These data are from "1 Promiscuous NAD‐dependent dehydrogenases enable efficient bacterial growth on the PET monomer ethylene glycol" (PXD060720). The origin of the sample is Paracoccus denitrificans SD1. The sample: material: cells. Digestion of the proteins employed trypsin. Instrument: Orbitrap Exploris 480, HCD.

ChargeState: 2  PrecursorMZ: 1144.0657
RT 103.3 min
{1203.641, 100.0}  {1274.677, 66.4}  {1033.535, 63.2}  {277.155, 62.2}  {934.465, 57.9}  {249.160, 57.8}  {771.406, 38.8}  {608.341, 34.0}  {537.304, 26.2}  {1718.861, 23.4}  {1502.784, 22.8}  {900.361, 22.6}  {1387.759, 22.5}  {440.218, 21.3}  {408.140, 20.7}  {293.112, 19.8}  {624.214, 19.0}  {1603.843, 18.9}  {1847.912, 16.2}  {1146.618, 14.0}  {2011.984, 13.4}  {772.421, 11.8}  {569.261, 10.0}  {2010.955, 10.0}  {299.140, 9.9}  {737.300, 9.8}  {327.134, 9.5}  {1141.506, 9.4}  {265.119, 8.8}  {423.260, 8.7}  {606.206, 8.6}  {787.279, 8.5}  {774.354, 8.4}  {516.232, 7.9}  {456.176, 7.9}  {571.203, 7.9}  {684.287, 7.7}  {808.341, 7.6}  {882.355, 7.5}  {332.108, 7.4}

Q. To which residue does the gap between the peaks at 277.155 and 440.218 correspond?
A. Gap: 163.063 | Match: tyrosine (Y) | Residue mass: 163.063

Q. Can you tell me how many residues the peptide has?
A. Its length is 19 residues.

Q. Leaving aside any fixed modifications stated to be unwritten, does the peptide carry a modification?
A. No reportable modification.

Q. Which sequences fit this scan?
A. IYYEDTDLAGIVYYANYLK [0.99]

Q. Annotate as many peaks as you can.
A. y3 +YLK (423.260), y4 +N (537.304), y5 +A (608.341), y6 +Y (771.406), y7 +Y (934.465), y8 +V (1033.535), y9 +I (1146.618), y10 +G (1203.641), y11 +A (1274.677), y12 +L (1387.759), y13 +D (1502.784), y14 +T (1603.843), y15 +D (1718.861), y16 +E (1847.912), y17 +Y (2010.955), b2 +IY (277.155), b3 +Y (440.218), b4 +E (569.261), b5 +D (684.287), b7 +TD (900.361), b10 +LAG (1141.506), b7-H2O (882.355), a2 (249.160), internal YE-CO (265.119), internal YE (293.112), internal YY-CO (299.140), internal YY (327.134), internal DTD (332.108), internal YED (408.140), internal YYE (456.176), internal YYED (571.203)

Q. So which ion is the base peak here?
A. m/z 1203.641 = y10; the last 10 residues (GIVYYANYLK), charge 1+.